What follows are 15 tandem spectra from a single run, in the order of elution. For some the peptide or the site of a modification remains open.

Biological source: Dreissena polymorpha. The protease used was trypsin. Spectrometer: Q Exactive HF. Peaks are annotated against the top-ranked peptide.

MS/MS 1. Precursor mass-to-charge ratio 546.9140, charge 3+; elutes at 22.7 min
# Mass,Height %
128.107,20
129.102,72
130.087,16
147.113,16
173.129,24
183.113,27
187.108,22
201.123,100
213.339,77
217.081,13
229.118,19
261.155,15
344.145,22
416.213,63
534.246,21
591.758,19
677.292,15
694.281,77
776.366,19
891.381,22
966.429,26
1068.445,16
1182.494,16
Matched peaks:
201.123 → a2
694.281 → y7
129.102 → y1-H2O
966.429 → y9
187.108 → y2-NH3
344.145 → b3
534.246 → y10++
591.758 → y11++
229.118 → b2
147.113 → y1
1182.494 → y11
130.087 → y1-NH3
261.155 → y3
217.081 → int DT
Best match: LDDLDTSK(cam)GEC(cam)SGGK
Reliability: favoured, 70%
Neutral mass: 1637.720 Da

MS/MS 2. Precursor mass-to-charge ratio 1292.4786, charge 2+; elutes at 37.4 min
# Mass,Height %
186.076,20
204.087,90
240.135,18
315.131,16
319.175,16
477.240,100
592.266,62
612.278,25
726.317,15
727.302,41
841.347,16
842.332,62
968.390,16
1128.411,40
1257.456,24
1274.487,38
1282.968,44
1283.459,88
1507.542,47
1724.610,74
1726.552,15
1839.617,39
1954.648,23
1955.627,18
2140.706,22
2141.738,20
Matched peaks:
477.240 → y5
1283.459 → precursor-NH3++
1724.610 → y15
592.266 → y6
842.332 → b7-NH3
1507.542 → y13
1282.968 → precursor-H2O++
727.302 → b6-NH3
1128.411 → y10
1839.617 → y16
612.278 → b5-NH3
1257.456 → y11
1954.648 → y17
2140.706 → y18
841.347 → b7-H2O
315.131 → b3
968.390 → y9
319.175 → y3
726.317 → b6-H2O
Best match: QGEKWDDGC(cam)SYEC(cam)TC(cam)DDASSGR picked at isotope +1
Reliability: secure, 99%
Modifications: carbamidomethylation on C9, carbamidomethylation on C13 and carbamidomethylation on C15; Chemical formula: C100H147N31O44S3; Explained intensity: 78%; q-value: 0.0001; Species: Dreissena polymorpha; Neutral mass: 2582.943 Da (M+1 peak)

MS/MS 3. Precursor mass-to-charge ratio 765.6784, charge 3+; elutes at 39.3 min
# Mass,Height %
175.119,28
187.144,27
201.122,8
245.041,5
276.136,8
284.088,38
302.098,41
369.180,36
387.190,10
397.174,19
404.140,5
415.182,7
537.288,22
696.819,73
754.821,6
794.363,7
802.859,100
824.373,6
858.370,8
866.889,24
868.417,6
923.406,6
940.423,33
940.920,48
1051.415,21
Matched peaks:
802.859 → y13++
696.819 → y11++
940.920 → y15++ M+1
302.098 → b3
284.088 → b3-H2O
940.423 → y15++
175.119 → y1
866.889 → y14++
1051.415 → y8
397.174 → b4-H2O
387.190 → a4
276.136 → int FQ
858.370 → y14-NH3++
415.182 → b4
Best match: EGDIFQPDGKRPC(cam)EAC(cam)VC(cam)R picked at isotope +1
Reliability: probable, 90%
Modifications: carbamidomethylation on C13, carbamidomethylation on C16 and carbamidomethylation on C18; Chemical formula: C93H148N30O32S3; Explained intensity: 77%; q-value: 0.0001; Species: Dreissena polymorpha; Neutral mass: 2294.013 Da (M+1 peak)

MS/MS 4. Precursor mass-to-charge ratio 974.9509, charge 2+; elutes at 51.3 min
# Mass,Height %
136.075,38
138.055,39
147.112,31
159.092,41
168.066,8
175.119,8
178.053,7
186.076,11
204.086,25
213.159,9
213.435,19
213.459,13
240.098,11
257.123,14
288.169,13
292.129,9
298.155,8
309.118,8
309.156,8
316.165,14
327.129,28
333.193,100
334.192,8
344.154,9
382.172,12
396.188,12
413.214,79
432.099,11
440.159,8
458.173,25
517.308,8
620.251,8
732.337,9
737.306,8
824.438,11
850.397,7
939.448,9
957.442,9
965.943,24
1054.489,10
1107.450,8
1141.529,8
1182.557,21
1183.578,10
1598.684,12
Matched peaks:
333.193 → y2
159.092 → W immonium
136.075 → Y immonium
147.112 → y1
327.129 → b3-NH3
458.173 → b4-NH3
965.943 → precursor-NH3++
1182.557 → y10
257.123 → b2
316.165 → a3
1598.684 → b14-NH3
240.098 → b2-NH3
824.438 → y7
1054.489 → y9
292.129 → int YQ
939.448 → y8
344.154 → b3
517.308 → y4
1107.450 → b9-NH3
620.251 → b5-H2O
Best match: QQSMYQKDDGSYAIWK picked at isotope +1
Reliability: secure, 99%
Modifications: none; Chemical formula: C86H126N22O28S; Explained intensity: 54%; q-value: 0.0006; Species: Dreissena polymorpha; Neutral mass: 1947.887 Da (M+1 peak)

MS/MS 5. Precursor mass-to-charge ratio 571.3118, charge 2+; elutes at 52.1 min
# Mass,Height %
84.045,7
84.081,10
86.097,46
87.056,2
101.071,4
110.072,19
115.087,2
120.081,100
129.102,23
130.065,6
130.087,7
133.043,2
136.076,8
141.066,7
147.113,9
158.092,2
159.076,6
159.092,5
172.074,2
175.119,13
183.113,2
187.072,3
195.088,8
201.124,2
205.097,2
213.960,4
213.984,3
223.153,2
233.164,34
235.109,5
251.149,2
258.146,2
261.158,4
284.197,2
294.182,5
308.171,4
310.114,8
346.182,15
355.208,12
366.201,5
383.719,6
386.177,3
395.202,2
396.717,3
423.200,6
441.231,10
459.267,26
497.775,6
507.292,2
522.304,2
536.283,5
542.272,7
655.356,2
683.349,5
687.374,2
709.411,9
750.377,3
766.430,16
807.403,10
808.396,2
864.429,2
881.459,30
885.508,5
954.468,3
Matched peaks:
120.081 → F immonium
86.097 → L/I immonium
233.164 → a2
881.459 → y8
459.267 → y4
110.072 → H immonium
766.430 → y7
346.182 → y3
175.119 → y1
355.208 → y6++
441.231 → y8++
709.411 → y6
310.114 → int DGH
195.088 → int GH
423.200 → int LDGH
497.775 → y9++
383.719 → y7++
683.349 → b6
261.158 → b2
308.171 → int GHL
864.429 → y8-NH3
87.056 → N immonium
158.092 → y1-NH3
284.197 → int LLG
223.153 → int HL-CO
251.149 → int HL
655.356 → a6
Best match: FLDGHLLGNR
Reliability: favoured, 75%
Neutral mass: 1140.609 Da

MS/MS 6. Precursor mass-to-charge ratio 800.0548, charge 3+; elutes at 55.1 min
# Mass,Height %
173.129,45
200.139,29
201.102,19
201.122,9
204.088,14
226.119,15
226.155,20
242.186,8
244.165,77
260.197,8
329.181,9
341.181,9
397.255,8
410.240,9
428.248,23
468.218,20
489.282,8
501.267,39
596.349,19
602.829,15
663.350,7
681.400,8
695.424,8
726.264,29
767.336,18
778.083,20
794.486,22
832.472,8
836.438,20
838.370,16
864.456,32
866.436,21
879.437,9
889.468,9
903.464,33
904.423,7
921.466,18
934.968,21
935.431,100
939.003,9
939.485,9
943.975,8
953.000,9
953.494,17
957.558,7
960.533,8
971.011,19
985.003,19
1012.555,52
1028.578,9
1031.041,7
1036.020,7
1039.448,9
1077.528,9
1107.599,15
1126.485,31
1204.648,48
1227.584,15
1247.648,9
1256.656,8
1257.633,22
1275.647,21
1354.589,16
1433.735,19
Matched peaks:
935.431 → y9
173.129 → a2
794.486 → b7
1257.633 → b11-H2O
1275.647 → b11
468.218 → y9++
767.336 → y7
838.370 → y8
1247.648 → a11
1028.578 → b9
201.122 → b2
681.400 → b6
957.558 → b8
Best match: VTNRPILYAC(cam)SWPAC(cam)SGSQTK picked at isotope +2
Reliability: probable, 90%
Modifications: carbamidomethylation on C10 and carbamidomethylation on C15; Chemical formula: C103H162N30O32S2; Explained intensity: 25%; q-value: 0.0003; Species: Dreissena polymorpha; Neutral mass: 2397.143 Da (M+2 peak)

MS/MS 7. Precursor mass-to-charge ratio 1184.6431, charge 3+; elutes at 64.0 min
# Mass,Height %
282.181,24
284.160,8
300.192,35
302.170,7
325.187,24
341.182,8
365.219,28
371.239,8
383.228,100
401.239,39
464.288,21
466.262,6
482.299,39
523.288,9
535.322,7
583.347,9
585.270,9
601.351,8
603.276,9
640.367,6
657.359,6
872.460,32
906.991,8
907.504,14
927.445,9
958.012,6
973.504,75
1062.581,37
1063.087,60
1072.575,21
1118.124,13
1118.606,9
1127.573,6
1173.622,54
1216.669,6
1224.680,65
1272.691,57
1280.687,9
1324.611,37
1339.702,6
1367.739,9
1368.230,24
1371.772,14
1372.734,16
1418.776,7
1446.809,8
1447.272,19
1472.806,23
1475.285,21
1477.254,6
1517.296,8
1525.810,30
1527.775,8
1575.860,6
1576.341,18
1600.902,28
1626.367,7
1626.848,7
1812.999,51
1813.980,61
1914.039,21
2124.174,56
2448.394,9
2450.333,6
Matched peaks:
383.228 → b4-H2O
973.504 → y10
1224.680 → y24++
1063.087 → y21++ M+1
1272.691 → y13
2124.174 → y21
1173.622 → y12
1812.999 → y18
401.239 → b4
482.299 → b5-H2O
1062.581 → y21++
300.192 → b3
872.460 → y9
1525.810 → y31++
1600.902 → y16
325.187 → int QPV
1368.230 → b28++
282.181 → b3-H2O
1472.806 → y15
1072.575 → y11
1475.285 → y30++
1914.039 → y19
1447.272 → b30++
1371.772 → y14
1280.687 → b14-H2O
1367.739 → y27++
583.347 → b6-H2O
906.991 → y18++
1517.296 → b32-H2O++
601.351 → b6
341.182 → int PDK
284.160 → int TVT-H2O
371.239 → y3
302.170 → int TVT
535.322 → int PVQPI
657.359 → y6
640.367 → b7-H2O
Best match: TVVTVTGGTGTQPVQPITPDKTVVTVTGGTGTQPVR picked at isotope +2
Reliability: secure, 99%
Modifications: none; Chemical formula: C153H261N43O53; Explained intensity: 75%; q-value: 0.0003; Species: Dreissena polymorpha; Neutral mass: 3550.907 Da (M+2 peak)

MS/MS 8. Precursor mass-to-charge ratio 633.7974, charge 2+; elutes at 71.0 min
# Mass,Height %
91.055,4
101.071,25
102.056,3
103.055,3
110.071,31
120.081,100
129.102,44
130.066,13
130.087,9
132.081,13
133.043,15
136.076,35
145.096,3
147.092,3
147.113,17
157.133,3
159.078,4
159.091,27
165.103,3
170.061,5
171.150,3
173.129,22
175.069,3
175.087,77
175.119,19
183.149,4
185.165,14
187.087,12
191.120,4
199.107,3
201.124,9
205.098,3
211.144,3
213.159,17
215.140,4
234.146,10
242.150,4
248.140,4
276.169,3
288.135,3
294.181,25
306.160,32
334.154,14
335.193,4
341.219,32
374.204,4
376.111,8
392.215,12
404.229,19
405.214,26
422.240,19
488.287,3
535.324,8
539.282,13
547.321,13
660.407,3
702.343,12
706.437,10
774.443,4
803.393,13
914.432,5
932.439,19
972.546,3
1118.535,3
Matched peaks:
120.081 → F immonium
129.102 → y1-H2O
136.076 → Y immonium
306.160 → a2
159.091 → W immonium
932.439 → y8
147.113 → y1
334.154 → b2
539.282 → y5
803.393 → y7
702.343 → y6
392.215 → y4
234.146 → y2
130.087 → y1-NH3
914.432 → y8-H2O
374.204 → y4-H2O
335.193 → y3
102.056 → E immonium
Best match: FWETYFGTSK picked at isotope +1
Reliability: secure, 99%
Modifications: none; Chemical formula: C62H80N12O17; Explained intensity: 42%; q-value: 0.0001; Neutral mass: 1265.580 Da (M+1 peak)

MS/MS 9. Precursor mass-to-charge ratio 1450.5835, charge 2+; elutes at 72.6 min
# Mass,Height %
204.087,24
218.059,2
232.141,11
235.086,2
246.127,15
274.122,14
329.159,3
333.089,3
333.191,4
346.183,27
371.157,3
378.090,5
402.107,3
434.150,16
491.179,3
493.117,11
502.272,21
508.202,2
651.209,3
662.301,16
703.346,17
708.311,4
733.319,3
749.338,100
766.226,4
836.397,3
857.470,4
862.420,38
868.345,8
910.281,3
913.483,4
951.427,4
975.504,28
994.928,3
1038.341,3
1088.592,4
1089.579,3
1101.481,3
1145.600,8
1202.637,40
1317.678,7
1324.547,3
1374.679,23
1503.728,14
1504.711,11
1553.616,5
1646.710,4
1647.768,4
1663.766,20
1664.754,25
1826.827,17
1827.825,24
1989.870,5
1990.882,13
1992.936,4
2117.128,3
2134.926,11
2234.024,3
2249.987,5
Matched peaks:
749.338 → y7
1202.637 → y12
862.420 → y8
975.504 → y9
346.183 → y3
1827.825 → y17 M+1
1374.679 → y14
502.272 → y5
1663.766 → y16
1826.827 → y17
434.150 → b3
662.301 → y6
246.127 → a2
1503.728 → y15
274.122 → b2
1990.882 → y18 M+1
493.117 → int C(cam)GC(cam)D
232.141 → y2
1145.600 → y11
1317.678 → y13
378.090 → int C(cam)GC(cam)
1989.870 → y18
1088.592 → y10
766.226 → b6
1646.710 → y16-NH3
910.281 → b8
329.159 → y3-NH3
333.089 → int GC(cam)D
651.209 → b5
491.179 → b4
218.059 → int C(cam)G
Best match: C(cam)LC(cam)GC(cam)DGSYYC(cam)EGDGGLLISC(cam)GVNGR picked at isotope +1
Reliability: secure, 99%
Modifications: carbamidomethylation on C1, carbamidomethylation on C3, carbamidomethylation on C5, carbamidomethylation on C11 and carbamidomethylation on C21; Chemical formula: C115H179N35O43S5; Explained intensity: 75%; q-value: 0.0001; Species: Dreissena polymorpha; Neutral mass: 2899.152 Da (M+1 peak)

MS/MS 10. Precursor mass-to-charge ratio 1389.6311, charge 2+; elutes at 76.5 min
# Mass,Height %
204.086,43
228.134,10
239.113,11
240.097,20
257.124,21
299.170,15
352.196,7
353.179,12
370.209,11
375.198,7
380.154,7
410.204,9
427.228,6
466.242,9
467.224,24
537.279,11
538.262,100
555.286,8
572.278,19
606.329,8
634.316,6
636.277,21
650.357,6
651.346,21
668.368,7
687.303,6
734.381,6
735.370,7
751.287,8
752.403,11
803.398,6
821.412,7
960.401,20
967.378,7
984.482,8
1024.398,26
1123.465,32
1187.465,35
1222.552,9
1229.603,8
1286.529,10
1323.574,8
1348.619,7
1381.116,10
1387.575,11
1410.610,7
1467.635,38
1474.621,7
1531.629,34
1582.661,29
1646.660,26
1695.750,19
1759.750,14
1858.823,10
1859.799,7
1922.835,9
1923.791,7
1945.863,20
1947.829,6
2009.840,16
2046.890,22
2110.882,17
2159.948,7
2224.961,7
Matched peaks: no assignments
Best match: unassigned
Neutral mass: 2777.248 Da

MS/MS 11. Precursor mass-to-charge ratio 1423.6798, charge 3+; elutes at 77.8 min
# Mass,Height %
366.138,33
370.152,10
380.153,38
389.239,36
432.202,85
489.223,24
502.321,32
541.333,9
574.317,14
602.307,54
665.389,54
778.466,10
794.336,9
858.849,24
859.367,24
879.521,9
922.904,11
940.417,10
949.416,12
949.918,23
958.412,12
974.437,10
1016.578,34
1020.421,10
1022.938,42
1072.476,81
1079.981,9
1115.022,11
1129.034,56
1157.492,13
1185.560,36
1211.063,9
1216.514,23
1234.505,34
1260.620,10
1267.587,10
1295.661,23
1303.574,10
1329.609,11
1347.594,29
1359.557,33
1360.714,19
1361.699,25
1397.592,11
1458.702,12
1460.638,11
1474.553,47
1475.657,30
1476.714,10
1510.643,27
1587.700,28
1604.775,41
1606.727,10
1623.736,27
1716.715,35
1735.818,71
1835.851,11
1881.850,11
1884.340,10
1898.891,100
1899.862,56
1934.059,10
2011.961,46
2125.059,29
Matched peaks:
1898.891 → y15
432.202 → b3
1072.476 → b20++
1735.818 → y14
1129.034 → b21++
665.389 → y5
602.307 → b5
1474.553 → b14
2011.961 → y16
1022.938 → b19++
1604.775 → y13
1185.560 → b22++
389.239 → y3
1716.715 → b16
1016.578 → y8
1359.557 → b13
502.321 → y4
2125.059 → y17
489.223 → b4
858.849 → b16++
949.918 → b18-NH3++
1360.714 → y11
574.317 → a5
1157.492 → b11
958.412 → b18++
949.416 → b18-H2O++
1458.702 → y12-NH3
922.904 → b17++
1881.850 → y15-NH3
1020.421 → b10
778.466 → y6
879.521 → y7
794.336 → b15++
Best match: FHFGLGSGGC(cam)HSDDIEKAEVIIYMEDTNEHTIYIIEK picked at isotope +1
Reliability: secure, 99%
Modifications: carbamidomethylation on C10; Chemical formula: C189H283N47O62S2; Explained intensity: 66%; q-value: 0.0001; Species: Dreissena polymorpha; Neutral mass: 4268.018 Da (M+1 peak)

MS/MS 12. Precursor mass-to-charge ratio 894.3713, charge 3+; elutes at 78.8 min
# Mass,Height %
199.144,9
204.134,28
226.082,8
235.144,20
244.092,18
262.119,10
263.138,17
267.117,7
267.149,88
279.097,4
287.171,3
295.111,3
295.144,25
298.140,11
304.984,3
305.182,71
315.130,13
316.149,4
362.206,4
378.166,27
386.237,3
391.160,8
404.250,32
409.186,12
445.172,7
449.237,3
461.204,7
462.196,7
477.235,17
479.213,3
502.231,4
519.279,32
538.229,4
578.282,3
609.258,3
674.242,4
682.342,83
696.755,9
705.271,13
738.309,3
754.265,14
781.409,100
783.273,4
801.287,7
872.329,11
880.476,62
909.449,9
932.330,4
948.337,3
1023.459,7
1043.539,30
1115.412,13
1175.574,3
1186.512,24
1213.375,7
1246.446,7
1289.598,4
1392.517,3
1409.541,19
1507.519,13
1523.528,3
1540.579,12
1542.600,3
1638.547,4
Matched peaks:
781.409 → y7
267.149 → a2
682.342 → y6
305.182 → y3
880.476 → y8
404.250 → y4
519.279 → y5
1043.539 → y9
204.134 → y2
378.166 → int VYD
295.144 → b2
235.144 → int YV-CO
1409.541 → b12-H3PO4
244.092 → int NE
263.138 → int YV
477.235 → int VVYD
754.265 → b12++
315.130 → int NEA
1507.519 → b12
705.271 → b12-H3PO4++
409.186 → b3
1540.579 → b13-H3PO4
298.140 → int DVT-H2O
262.119 → int FN
696.755 → b11++
199.144 → int VV
391.160 → int FNE
226.082 → int NE-H2O
462.196 → int FNEA
1023.459 → y18-H3PO4++
267.117 → int MY-CO
316.149 → int DVT
279.097 → int YD
538.229 → b4
1638.547 → b13
1289.598 → y11
362.206 → int YVV
295.111 → int MY
287.171 → y3-H2O
479.213 → int YDVT
609.258 → b5
738.309 → b6
386.237 → y4-H2O
Best match: FFNEAEES(ph)KDDDMYVVYDVTGK
Reliability: probable, 95%
Modifications: phosphorylation on S8; Chemical formula: C115H166N25O45PS; Explained intensity: 87%; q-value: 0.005; Species: Dreissena polymorpha; Neutral mass: 2680.092 Da

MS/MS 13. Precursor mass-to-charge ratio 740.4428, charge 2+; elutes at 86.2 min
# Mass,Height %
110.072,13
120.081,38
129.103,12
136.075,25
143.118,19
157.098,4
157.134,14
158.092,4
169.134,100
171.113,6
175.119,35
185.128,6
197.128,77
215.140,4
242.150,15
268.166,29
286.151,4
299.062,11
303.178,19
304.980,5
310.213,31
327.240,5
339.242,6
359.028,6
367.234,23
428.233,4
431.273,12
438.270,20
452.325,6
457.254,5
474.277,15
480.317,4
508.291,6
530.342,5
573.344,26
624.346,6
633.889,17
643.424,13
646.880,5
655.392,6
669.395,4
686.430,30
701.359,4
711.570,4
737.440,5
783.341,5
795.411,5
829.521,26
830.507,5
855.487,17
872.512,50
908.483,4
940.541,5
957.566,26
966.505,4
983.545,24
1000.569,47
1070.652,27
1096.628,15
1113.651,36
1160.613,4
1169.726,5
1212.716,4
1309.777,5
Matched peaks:
169.134 → int PV-CO
197.128 → int PV
872.512 → y6
1000.569 → y7
1113.651 → y8
175.119 → y1
310.213 → int LPV
686.430 → y5
268.166 → b3
573.344 → y4
983.545 → y7-NH3
367.234 → b4
438.270 → int PVLQ
143.118 → a2
303.178 → y2
855.487 → y6-NH3
242.150 → int LQ
1096.628 → y8-NH3
474.277 → y3
171.113 → b2
452.325 → a5
655.392 → y10++
624.346 → int PVLQW
457.254 → y3-NH3
1309.777 → y10
646.880 → y10-NH3++
737.440 → int PVLQWL
158.092 → y1-NH3
1212.716 → y9
480.317 → b5
286.151 → y2-NH3
428.233 → int LQW
Best match: GLPVLQWLVK(carb)QR
Reliability: probable, 90%
Modifications: carbamylation on K10; Chemical formula: C69H114N20O16; Explained intensity: 68%; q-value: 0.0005; Species: Dreissena polymorpha; Neutral mass: 1478.871 Da

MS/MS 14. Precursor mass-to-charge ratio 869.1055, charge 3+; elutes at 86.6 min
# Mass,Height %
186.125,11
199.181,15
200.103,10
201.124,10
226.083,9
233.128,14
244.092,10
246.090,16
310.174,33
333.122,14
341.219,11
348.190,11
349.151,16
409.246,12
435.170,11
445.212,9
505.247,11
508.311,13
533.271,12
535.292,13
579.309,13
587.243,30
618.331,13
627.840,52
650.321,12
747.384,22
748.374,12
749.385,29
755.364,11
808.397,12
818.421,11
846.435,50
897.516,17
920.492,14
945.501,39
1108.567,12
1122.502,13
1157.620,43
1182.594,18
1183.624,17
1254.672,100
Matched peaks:
1254.672 → y10
627.840 → y10++
1157.620 → y9
310.174 → y2
749.385 → y12++
897.516 → y7
246.090 → b2
349.151 → int NSF
333.122 → b3
618.331 → int PPYFL
579.309 → y9++
508.311 → y4
409.246 → y3
650.321 → int PYFLE
348.190 → int SFL
200.103 → int AQ
244.092 → int NE
226.083 → int NE-H2O
Best match: MNSFLAVAQGSNEPPYFLEVVYK picked at isotope +2
Reliability: probable, 90%
Modifications: none; Chemical formula: C121H179N27O35S; Explained intensity: 53%; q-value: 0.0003; Species: Dreissena polymorpha; Neutral mass: 2604.295 Da (M+2 peak)

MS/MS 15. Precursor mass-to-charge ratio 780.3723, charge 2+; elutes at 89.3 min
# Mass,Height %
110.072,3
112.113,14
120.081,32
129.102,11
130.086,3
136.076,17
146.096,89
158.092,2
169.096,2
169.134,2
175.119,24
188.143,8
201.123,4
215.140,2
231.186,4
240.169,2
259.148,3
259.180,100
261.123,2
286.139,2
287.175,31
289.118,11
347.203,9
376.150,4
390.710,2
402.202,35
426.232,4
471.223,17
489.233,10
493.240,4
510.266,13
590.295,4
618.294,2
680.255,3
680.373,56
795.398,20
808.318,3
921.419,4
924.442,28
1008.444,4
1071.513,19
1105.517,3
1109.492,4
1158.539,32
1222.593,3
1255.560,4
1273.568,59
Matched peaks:
259.180 → a2
1273.568 → y11
680.373 → y6
402.202 → b3
1158.539 → y10
120.081 → F immonium
287.175 → b2
924.442 → y8
175.119 → y1
795.398 → y7
1071.513 → y9
471.223 → b4-H2O
136.076 → Y immonium
112.113 → a1
510.266 → y4
489.233 → b4
347.203 → y3
493.240 → y4-NH3
1255.560 → y11-H2O
286.139 → int DGI
618.294 → b5-H2O
158.092 → y1-NH3
Best match: (+26)-IFDSFEDGIYATR
Reliability: favoured, 75%
Neutral mass: 1558.730 Da